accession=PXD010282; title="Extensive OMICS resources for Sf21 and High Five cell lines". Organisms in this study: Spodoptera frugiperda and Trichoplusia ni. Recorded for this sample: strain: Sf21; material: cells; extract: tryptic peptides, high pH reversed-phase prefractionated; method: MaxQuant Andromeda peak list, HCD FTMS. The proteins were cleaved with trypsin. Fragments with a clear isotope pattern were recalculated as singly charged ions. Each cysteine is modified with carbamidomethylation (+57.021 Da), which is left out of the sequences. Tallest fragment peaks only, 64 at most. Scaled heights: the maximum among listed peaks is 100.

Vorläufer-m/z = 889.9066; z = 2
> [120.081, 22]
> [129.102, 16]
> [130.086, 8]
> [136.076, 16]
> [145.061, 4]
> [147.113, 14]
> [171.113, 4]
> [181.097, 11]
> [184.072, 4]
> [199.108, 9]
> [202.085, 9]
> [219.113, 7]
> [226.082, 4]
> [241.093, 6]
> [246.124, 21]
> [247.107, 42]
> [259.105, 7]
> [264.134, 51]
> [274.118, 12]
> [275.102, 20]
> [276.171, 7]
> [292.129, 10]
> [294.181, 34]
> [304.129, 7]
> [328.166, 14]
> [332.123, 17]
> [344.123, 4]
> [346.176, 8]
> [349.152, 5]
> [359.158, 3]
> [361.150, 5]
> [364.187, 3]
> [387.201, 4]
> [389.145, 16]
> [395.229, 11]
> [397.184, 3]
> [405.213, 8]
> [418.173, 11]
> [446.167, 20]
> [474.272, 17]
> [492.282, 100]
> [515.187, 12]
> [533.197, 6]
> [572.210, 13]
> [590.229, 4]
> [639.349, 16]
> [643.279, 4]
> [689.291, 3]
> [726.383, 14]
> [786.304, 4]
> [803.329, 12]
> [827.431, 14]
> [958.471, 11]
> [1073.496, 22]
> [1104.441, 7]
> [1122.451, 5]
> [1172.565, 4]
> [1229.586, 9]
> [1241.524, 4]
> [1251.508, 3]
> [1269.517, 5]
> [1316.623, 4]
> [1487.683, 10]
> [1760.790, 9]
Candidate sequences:
* QYGGGSGVDMTSFPTFK | firm
Modified residues: none
Chemical formula: C79H115N19O26S
Calculated mass: 1777.7981 Da
Error: +0.3 ppm
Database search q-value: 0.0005
Neutral mass: 1777.799 Da
Ion assignments: 120.081 (imm(F)), 129.102 (y1-H2O), 130.086 (y1-NH3), 136.076 (imm(Y)), 145.061 (internal GS), 147.113 (y1), 171.113 (internal PT-CO), 181.097 (internal PT-H2O), 199.108 (internal PT), 259.105 (internal GGGS), 264.134 (a2), 274.118 (b2-H2O), 275.102 (b2-NH3), 276.171 (y2-H2O), 292.129 (b2), 294.181 (y2), 328.166 (internal FPT-H2O), 332.123 (b3-NH3), 346.176 (internal FPT), 349.152 (b3), 359.158 (internal SGVD), 389.145 (b4-NH3), 395.229 (y3), 446.167 (b5-NH3), 474.272 (y4-H2O), 492.282 (y4), 533.197 (b6-NH3), 639.349 (y5), 689.291 (b8-NH3), 726.383 (y6), 803.329 (b9-H2O), 827.431 (y7), 958.471 (y8), 1073.496 (y9), 1122.451 (b12-H2O), 1172.565 (y10), 1229.586 (y11), 1269.517 (b13-H2O), 1316.623 (y12), 1487.683 (y15)